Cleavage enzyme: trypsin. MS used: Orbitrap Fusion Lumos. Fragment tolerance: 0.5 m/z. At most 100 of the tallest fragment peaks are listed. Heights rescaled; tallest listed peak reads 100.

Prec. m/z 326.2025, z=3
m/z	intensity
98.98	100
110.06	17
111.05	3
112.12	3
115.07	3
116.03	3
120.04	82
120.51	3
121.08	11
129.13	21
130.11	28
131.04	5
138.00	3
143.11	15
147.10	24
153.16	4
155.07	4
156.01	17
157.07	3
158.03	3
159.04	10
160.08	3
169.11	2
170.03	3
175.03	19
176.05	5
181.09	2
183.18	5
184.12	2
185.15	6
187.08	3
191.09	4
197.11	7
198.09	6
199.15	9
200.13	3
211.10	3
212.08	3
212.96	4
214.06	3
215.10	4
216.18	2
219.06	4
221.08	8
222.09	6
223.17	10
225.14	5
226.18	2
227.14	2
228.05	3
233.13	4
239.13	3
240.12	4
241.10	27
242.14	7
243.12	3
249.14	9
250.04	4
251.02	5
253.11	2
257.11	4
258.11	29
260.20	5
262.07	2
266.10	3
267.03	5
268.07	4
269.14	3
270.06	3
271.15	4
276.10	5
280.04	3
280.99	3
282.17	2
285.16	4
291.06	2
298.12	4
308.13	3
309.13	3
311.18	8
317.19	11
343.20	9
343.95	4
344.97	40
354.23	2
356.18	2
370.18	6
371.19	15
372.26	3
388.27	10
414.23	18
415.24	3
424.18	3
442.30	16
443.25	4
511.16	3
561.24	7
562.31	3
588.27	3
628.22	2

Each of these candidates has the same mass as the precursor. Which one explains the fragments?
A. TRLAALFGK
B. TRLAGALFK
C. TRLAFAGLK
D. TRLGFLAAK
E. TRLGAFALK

Candidate C, TRLAFAGLK.

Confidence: 99%
Fragment matches: 120.04 imm F | 129.13 y1-H2O | 147.10 y1 | 241.10 b2-NH3 | 258.11 b2 | 260.20 y2 | 317.19 y3 | 343.20 a3 | 371.19 b3 | 372.26 b3 M+1 | 388.27 y4 | 442.30 b4 | 443.25 b4 M+1